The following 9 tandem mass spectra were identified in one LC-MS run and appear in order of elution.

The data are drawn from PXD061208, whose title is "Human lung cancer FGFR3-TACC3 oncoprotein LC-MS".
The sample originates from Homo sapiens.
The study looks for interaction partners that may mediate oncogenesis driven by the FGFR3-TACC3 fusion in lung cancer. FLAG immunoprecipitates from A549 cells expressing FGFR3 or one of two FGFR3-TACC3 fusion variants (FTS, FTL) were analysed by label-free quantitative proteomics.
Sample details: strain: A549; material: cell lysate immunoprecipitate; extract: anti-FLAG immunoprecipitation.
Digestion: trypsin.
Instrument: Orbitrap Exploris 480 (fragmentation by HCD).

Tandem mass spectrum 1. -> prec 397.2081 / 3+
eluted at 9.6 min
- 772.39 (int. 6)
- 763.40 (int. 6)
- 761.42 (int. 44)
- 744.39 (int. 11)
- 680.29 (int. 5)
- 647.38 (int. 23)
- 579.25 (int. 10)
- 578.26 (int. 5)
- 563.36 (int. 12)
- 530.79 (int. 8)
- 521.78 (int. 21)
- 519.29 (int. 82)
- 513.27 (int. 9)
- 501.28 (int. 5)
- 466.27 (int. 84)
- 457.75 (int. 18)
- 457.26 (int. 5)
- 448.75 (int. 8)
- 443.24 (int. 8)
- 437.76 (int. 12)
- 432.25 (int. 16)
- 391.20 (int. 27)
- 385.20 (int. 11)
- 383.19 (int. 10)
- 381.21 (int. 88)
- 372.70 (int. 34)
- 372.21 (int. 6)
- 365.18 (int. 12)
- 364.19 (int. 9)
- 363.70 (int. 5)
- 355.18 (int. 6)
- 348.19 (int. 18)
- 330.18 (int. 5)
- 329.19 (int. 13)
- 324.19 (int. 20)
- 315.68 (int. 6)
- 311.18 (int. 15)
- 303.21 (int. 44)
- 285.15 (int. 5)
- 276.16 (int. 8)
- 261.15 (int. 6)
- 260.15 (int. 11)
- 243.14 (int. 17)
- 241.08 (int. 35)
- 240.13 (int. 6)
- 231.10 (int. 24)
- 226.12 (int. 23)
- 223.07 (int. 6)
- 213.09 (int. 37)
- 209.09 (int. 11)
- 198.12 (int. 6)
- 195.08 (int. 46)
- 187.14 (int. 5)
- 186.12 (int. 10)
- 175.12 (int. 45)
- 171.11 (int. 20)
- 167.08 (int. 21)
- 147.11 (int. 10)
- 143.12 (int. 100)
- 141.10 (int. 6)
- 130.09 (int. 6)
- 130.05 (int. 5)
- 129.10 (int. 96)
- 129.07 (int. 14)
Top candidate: EEGINKSEKR [0.99]
PTMs: none; Share of listed intensity explained: 64%; Backbone bonds with an ion: 9 of 9; Measured neutral mass: 1188.602 Da; Residues the ladder does not order: none
What each peak is:
  143.12 internal-GI-CO
  381.21 y6 2+
  466.27 y8 2+
  519.29 y4
  175.12 y1
  761.42 y6
  303.21 y2
  241.08 b2-H2O
  372.70 y6-NH3 2+
  391.20 precursor-H2O 3+
  231.10 a2
  647.38 y5
  521.78 y9-H2O 2+
  171.11 internal-GI
  324.19 y5 2+
  457.75 y8-NH3 2+
  243.14 internal-NK
  432.25 y3
  311.18 y8 3+
  437.76 y7 2+
  744.39 y6-NH3
  260.15 y4 2+
  530.79 y9 2+
  315.68 y5-NH3 2+
  372.21 y6-H2O 2+
  501.28 y4-H2O
  457.26 y8-H2O 2+
  330.18 internal-NKS
  285.15 internal-GIN

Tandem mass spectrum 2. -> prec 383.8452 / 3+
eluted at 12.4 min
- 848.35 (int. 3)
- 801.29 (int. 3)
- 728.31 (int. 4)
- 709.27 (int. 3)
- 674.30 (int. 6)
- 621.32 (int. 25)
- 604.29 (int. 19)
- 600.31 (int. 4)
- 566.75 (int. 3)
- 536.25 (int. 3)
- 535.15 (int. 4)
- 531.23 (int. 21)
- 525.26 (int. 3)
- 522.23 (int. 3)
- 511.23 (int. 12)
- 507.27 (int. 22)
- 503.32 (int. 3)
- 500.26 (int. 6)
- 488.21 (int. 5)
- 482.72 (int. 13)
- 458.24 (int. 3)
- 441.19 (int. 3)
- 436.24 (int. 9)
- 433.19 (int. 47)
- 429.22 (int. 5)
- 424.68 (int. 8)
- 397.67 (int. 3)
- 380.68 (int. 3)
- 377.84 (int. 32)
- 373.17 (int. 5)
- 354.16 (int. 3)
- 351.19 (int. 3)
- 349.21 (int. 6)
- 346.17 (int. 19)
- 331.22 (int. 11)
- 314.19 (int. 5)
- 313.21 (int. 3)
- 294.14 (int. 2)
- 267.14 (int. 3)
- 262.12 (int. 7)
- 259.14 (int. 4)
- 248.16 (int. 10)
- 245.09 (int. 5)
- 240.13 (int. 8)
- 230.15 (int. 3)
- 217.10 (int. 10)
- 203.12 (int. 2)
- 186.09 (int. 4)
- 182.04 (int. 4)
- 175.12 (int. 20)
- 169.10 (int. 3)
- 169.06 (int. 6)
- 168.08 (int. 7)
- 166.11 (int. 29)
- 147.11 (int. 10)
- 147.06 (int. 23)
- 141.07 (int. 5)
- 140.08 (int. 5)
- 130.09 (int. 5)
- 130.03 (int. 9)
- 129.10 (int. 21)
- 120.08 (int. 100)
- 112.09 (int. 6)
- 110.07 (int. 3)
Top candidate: QGVC[+71.0371]C[+71.0371]ADRR [0.90]
Measured neutral mass: 1148.514 Da
What each peak is:
  433.19 y6 2+
  377.84 precursor-H2O 3+
  166.11 y2 2+
  175.12 y1
  346.17 y5 2+
  482.72 y7 2+
  511.23 y8 2+
  331.22 y2
  424.68 y6-NH3 2+
  168.08 b2-H2O
  500.26 y4-NH3
  169.06 b2-NH3
  674.30 y5-NH3
  112.09 immonium R-NH3
  429.22 y3-NH3
  488.21 b8 2+
  314.19 y2-NH3
  259.14 y4 2+
  186.09 b2
  267.14 b3-H2O
  801.29 b7-H2O
  441.19 b4-H2O
  848.35 y6-NH3
  313.21 y2-H2O

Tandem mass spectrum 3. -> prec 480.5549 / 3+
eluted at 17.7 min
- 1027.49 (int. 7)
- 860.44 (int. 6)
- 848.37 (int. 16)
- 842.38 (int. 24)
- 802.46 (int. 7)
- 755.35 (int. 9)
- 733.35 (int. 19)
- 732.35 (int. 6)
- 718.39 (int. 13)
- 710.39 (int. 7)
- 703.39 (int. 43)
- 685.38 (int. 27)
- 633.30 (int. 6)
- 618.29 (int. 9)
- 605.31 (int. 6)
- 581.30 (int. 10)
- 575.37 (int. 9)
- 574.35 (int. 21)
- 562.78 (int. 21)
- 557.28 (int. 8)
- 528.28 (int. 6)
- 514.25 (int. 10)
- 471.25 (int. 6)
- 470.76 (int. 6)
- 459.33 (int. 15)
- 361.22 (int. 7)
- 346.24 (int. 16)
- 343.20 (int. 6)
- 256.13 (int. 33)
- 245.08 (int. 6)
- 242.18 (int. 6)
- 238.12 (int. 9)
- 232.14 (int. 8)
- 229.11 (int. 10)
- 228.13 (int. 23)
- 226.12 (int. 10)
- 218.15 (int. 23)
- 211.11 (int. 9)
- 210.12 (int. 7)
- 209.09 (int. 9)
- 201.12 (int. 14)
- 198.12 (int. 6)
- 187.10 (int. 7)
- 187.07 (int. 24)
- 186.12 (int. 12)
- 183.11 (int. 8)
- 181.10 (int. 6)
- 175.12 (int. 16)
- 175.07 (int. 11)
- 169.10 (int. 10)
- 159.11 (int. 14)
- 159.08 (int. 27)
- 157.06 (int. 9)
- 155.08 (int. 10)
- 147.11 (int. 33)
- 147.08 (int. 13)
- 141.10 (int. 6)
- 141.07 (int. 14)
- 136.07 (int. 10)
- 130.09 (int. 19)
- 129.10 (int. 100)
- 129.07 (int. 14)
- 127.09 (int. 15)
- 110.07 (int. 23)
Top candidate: GEEPGKSC[+71.0371]GYSVR [0.90]
Measured neutral mass: 1438.643 Da
What each peak is:
  159.08 a2
  842.38 y7
  187.07 b2
  562.78 y10 2+
  175.12 y1
  581.30 y5
  136.07 immonium Y
  514.25 y9 2+
  755.35 y6
  618.29 y11-H2O 2+
  1027.49 y9
  361.22 y3

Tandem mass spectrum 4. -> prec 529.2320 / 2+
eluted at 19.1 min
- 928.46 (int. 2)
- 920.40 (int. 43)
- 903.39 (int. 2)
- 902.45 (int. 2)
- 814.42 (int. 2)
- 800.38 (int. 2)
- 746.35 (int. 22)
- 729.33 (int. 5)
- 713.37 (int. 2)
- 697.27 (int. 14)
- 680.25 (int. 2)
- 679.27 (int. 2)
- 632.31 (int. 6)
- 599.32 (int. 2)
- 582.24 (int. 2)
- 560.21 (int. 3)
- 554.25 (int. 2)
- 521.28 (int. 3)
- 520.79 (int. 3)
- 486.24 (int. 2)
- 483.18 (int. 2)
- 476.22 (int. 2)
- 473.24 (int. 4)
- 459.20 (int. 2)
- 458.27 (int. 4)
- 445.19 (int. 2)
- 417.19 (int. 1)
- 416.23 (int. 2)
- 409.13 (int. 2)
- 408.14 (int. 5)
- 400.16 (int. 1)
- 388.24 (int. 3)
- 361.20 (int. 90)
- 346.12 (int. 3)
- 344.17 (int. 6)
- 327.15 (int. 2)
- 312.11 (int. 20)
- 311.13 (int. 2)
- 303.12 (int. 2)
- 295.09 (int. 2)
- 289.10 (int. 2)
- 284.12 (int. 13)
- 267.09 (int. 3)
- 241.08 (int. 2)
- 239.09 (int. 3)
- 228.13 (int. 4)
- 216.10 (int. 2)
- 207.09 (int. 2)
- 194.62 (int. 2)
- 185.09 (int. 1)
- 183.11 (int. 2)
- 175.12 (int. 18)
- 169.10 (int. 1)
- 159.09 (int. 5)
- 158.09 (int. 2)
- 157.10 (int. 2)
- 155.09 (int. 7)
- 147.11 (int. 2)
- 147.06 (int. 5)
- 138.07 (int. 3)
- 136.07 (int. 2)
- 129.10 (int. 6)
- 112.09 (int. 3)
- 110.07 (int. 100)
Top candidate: HC[+71.0371]NGVDWR [0.90]
Measured neutral mass: 1056.449 Da
What each peak is:
  110.07 immonium H
  361.20 y2
  920.40 y7
  746.35 y6
  312.11 b2
  175.12 y1
  697.27 b6
  284.12 a2
  632.31 y5
  344.17 y2-NH3
  129.10 internal-GV-CO
  159.09 immonium W
  408.14 b3-H2O
  729.33 y6-NH3
  112.09 immonium R-NH3
  346.12 internal-C[+71.0371]NG
  158.09 y1-NH3
  459.20 y3-NH3
  289.10 internal-C[+71.0371]N
  582.24 b5
  554.25 a5
  445.19 internal-C[+71.0371]NGV
  157.10 internal-GV
  476.22 y3

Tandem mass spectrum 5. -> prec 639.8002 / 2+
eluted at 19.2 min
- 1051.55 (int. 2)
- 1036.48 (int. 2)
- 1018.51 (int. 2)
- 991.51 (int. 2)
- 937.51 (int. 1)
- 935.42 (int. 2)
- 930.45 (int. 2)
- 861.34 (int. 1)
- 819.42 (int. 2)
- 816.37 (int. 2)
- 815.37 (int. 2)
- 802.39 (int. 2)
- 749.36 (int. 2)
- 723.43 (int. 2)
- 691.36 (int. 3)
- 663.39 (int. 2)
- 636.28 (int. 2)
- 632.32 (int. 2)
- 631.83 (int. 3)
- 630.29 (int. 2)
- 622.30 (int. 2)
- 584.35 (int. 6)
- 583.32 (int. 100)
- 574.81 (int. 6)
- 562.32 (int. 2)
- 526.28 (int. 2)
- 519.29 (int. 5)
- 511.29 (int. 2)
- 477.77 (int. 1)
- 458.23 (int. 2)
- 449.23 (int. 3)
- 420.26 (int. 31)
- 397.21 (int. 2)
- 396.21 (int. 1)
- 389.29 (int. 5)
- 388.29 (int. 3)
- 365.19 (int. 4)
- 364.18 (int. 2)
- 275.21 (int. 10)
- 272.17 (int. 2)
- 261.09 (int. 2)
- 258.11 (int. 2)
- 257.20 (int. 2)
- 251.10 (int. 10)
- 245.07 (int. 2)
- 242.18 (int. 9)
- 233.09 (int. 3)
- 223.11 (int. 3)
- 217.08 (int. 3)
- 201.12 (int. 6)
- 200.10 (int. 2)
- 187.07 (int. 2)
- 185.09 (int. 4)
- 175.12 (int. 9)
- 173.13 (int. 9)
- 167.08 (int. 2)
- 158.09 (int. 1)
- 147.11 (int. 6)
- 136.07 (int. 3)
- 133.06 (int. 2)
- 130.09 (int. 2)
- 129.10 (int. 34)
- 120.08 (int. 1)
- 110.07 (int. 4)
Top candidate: EMAQQELSSQK [0.90]
PTMs: none; Share of listed intensity explained: 18%; Backbone bonds with an ion: 6 of 10; Measured neutral mass: 1277.586 Da; Residues the ladder does not order: E1-M2, A3-Q4, S8-Q10
What each peak is:
  129.10 y1-H2O
  147.11 y1
  233.09 a2
  449.23 y4
  691.36 y6
  819.42 y7
  130.09 y1-NH3
  1018.51 y9
  930.45 y8-NH3
  562.32 y5
  802.39 y7-NH3
  261.09 b2

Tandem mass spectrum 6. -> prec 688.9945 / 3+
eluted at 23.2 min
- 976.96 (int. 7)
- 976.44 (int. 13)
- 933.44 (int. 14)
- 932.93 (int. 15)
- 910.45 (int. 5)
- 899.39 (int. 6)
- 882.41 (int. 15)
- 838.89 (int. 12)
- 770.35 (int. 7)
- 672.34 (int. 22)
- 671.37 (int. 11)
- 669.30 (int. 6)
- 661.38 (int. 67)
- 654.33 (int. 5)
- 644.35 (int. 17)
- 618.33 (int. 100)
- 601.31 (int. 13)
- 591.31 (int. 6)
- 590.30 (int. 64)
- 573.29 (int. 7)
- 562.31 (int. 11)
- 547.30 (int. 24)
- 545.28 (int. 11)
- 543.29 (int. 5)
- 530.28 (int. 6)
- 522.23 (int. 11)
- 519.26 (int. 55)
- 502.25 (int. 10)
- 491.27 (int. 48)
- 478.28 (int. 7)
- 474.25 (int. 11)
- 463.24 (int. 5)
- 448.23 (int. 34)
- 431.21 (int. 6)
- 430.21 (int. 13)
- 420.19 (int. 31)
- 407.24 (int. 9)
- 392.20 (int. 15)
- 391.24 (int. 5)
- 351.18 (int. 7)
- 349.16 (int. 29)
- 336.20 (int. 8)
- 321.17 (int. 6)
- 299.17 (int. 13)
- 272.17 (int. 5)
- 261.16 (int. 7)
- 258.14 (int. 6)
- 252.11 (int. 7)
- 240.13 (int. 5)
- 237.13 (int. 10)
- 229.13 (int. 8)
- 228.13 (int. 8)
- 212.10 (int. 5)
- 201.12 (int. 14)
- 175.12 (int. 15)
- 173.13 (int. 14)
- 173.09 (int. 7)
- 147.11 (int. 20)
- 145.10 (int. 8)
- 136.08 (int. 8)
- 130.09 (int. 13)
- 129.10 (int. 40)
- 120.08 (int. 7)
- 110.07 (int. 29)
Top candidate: LSTSGNRPPANAETFSC[+71.0371]NK [0.90]
Measured neutral mass: 2063.962 Da
What each peak is:
  129.10 y1-H2O
  147.11 y1
  932.93 y17 2+
  882.41 y16 2+
  173.13 a2
  201.12 b2
  130.09 y1-NH3
  976.44 y18 2+
  838.89 y15 2+
  522.23 y4
  770.35 y6
  120.08 immonium F
  261.16 y2
  669.30 y5
  899.39 y7

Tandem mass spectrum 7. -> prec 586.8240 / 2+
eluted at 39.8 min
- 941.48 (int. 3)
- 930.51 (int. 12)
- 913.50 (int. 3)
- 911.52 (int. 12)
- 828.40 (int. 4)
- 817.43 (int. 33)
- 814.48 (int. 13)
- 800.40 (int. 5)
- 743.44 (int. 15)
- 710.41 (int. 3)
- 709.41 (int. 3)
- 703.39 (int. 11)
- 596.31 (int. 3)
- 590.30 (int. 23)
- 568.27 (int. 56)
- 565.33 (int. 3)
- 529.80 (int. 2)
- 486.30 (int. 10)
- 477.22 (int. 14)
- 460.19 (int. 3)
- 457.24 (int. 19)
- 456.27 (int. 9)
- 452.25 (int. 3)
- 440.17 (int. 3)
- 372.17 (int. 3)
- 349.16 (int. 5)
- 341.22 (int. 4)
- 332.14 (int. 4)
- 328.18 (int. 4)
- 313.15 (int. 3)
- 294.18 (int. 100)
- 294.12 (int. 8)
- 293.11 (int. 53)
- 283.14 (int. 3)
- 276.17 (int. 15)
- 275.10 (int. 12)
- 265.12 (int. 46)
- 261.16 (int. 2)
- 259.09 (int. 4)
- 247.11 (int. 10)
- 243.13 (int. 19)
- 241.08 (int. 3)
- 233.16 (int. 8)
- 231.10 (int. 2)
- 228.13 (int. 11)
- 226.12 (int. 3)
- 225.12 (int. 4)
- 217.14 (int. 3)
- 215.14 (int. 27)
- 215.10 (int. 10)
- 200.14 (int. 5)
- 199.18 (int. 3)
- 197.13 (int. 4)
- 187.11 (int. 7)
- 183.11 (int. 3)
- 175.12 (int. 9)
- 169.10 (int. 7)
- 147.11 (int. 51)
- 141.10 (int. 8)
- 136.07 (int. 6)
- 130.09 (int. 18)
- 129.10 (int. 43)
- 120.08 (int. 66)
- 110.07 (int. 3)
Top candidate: ELINLIQC[+71.0371]R [0.90]
Measured neutral mass: 1171.633 Da
What each peak is:
  817.43 y6
  215.14 a2
  590.30 y4
  243.13 b2
  477.22 y3
  930.51 y7
  703.39 y5
  175.12 y1
  349.16 y2
  800.40 y6-NH3
  341.22 internal-LIN
  225.12 b2-H2O
  332.14 y2-NH3
  460.19 y3-NH3
  565.33 b5-H2O
  452.25 b4-H2O

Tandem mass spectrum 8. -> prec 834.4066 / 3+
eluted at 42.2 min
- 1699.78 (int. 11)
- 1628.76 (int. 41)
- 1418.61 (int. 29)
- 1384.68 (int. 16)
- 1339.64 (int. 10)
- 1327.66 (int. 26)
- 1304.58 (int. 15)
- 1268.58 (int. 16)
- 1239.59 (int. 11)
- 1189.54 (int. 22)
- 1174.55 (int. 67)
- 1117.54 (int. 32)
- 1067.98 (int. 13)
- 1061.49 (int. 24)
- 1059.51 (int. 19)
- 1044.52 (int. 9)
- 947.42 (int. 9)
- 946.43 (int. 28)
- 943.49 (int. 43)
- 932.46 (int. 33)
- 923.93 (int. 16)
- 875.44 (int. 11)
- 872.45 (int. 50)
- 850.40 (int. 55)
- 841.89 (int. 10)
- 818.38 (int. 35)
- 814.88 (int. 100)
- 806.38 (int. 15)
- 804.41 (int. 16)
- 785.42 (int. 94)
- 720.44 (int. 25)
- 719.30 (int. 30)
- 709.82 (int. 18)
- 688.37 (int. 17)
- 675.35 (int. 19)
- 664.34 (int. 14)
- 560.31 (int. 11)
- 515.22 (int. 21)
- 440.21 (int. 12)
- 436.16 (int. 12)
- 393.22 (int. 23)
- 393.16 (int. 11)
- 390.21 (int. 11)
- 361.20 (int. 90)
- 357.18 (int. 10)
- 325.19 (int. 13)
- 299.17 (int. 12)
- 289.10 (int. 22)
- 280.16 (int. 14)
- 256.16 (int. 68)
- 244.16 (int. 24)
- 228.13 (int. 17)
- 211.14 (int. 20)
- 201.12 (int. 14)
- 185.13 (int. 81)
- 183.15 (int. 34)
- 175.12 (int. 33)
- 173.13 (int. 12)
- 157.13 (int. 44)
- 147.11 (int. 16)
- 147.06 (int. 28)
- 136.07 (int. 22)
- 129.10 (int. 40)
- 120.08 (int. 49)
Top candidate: RDGADGFVQLDPLC[+71.0371]ASPGAAVGASR [0.90]
Measured neutral mass: 2500.198 Da
What each peak is:
  785.42 y9
  1174.55 b11
  872.45 y10
  120.08 immonium F
  943.49 y11
  818.38 b8
  175.12 y1
  1117.54 y12
  719.30 b7
  946.43 b9
  1327.66 y14
  393.22 y9 2+
  515.22 b5
  1059.51 b10
  688.37 y8
  228.13 internal-AVG
  1384.68 b13
  806.38 b15-H2O 2+
  664.34 y14 2+
  299.17 internal-GAAV
  1699.78 b16-NH3
  390.21 y4
  560.31 y6
  357.18 internal-QLD

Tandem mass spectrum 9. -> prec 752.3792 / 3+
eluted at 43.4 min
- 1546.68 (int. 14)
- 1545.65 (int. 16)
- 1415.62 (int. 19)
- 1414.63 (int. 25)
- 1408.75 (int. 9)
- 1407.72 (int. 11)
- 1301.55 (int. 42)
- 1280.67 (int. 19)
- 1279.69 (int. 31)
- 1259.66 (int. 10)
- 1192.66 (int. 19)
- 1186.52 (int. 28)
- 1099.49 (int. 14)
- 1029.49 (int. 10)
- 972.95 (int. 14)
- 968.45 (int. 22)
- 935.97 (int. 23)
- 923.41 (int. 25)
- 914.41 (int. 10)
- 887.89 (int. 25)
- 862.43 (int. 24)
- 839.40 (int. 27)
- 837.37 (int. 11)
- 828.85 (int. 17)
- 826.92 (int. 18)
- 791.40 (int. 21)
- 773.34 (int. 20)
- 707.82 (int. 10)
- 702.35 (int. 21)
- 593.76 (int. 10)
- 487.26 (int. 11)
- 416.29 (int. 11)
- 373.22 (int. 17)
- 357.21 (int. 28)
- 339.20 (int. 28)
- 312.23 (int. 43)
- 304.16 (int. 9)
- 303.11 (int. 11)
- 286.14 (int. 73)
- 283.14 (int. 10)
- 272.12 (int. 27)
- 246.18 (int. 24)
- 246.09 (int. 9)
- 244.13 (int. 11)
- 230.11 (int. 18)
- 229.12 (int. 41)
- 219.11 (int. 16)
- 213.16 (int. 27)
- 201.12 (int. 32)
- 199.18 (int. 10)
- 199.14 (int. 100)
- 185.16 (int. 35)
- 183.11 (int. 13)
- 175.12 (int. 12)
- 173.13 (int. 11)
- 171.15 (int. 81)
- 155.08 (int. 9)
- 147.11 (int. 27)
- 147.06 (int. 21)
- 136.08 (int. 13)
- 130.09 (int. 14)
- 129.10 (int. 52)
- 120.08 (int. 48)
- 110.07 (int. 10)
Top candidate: IDGVFAAC[+71.0371]QSGSFDKLEAVVK [0.90]
Measured neutral mass: 2254.116 Da
What each peak is:
  286.14 b3
  129.10 y1-H2O
  120.08 immonium F
  229.12 b2
  201.12 a2
  1279.69 y12
  357.21 internal-DKL
  147.11 y1
  272.12 internal-DGV
  246.18 y2
  862.43 y16 2+
  935.97 y17 2+
  791.40 y14 2+
  1192.66 y11
  826.92 y15 2+
  130.09 y1-NH3
  416.29 y4
  173.13 y3 2+
  304.16 internal-GVF